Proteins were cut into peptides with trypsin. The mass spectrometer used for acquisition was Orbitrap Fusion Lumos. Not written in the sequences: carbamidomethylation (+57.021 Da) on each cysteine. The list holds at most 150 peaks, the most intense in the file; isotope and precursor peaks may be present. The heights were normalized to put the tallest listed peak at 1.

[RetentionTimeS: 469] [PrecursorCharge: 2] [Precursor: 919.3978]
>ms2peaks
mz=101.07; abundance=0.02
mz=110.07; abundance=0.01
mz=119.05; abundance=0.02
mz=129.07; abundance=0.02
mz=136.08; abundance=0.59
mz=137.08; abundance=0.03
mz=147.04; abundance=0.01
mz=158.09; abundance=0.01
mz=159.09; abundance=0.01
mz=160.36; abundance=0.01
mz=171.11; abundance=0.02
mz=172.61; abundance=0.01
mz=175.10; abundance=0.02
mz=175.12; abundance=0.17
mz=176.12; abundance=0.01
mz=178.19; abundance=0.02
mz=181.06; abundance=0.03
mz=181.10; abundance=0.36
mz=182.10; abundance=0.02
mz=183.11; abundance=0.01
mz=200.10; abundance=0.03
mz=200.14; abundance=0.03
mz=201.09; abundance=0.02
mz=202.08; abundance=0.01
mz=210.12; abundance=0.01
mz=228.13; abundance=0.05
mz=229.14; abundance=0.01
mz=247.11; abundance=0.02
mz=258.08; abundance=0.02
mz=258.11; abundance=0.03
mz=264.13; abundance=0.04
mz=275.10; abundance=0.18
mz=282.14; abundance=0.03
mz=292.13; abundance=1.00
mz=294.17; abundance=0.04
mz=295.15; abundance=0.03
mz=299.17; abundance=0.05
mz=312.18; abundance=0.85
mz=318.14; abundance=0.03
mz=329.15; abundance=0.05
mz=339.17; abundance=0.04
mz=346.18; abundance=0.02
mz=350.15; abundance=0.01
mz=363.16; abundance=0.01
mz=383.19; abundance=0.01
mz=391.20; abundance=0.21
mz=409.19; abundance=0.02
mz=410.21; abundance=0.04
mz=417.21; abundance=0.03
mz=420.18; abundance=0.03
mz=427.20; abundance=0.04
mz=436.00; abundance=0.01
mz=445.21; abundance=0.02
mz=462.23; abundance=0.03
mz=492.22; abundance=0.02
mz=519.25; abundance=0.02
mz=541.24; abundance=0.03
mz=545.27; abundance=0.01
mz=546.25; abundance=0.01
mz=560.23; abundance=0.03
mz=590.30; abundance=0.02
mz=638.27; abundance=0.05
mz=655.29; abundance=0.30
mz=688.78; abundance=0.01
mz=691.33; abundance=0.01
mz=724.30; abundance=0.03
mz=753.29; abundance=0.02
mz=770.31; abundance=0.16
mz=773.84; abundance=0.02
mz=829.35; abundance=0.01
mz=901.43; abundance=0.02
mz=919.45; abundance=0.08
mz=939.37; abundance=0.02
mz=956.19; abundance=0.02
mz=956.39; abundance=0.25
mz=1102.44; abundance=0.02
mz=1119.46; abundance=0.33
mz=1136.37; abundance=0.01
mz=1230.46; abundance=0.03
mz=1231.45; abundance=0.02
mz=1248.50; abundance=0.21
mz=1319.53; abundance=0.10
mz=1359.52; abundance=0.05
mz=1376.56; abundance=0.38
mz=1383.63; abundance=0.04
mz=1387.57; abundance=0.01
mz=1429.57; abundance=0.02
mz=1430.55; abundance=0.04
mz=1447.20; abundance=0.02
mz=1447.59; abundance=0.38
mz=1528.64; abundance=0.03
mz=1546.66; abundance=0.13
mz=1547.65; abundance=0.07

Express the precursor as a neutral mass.
The expression (m/z − 1.00728) × 2 evaluates to 1836.781 Da.

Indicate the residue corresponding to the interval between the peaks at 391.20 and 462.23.
The step is 71.03; alanine (A) has residue mass 71.04 and matches it.

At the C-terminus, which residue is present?
R (arginine).

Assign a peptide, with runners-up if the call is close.
YQVAGAEYWDNNDHR
Confidence: near certain

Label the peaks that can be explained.
imm Q = 101.07, imm H = 110.07, int(AG) = 129.07, imm Y = 136.08, imm Y isotope = 137.08, y1-NH3 = 158.09, imm W = 159.09, int(VA) = 171.11, y1 = 175.12, y1 isotope = 176.12, int(AGA) = 200.10, int(QV-CO) = 200.14, int(AE) = 201.09, int(QV) = 228.13, int(QV) isotope = 229.14, int(GAE) = 258.11, a2 = 264.13, b2-NH3 = 275.10, b2 = 292.13, y2-H2O = 294.17, y2-NH3 = 295.15, int(QVA) = 299.17, y2 = 312.18, int(AGAE) = 329.15, int(YW) = 350.15, b3 = 391.20, y3-H2O = 409.19, y3 = 427.20, b4-NH3 = 445.21, b4 = 462.23, b5 = 519.25, y4 = 541.24, y8 2+ = 560.23, b6 = 590.30, y5-NH3 = 638.27, y5 = 655.29, y11 2+ = 688.78, y12 2+ = 724.30, y6-NH3 = 753.29, y6 = 770.31, y13 2+ = 773.84, y14-NH3 2+ = 829.35, y7-NH3 = 939.37, y7 = 956.39, y8-NH3 = 1102.44, y8 = 1119.46, y9 = 1248.50, y10 = 1319.53, y11-NH3 = 1359.52, y11 = 1376.56, y12-H2O = 1429.57, y12-NH3 = 1430.55, y12 = 1447.59, y13-H2O = 1528.64, y13 = 1546.66

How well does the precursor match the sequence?
Against the calculated m/z of 919.3981, the error is -0.3 ppm.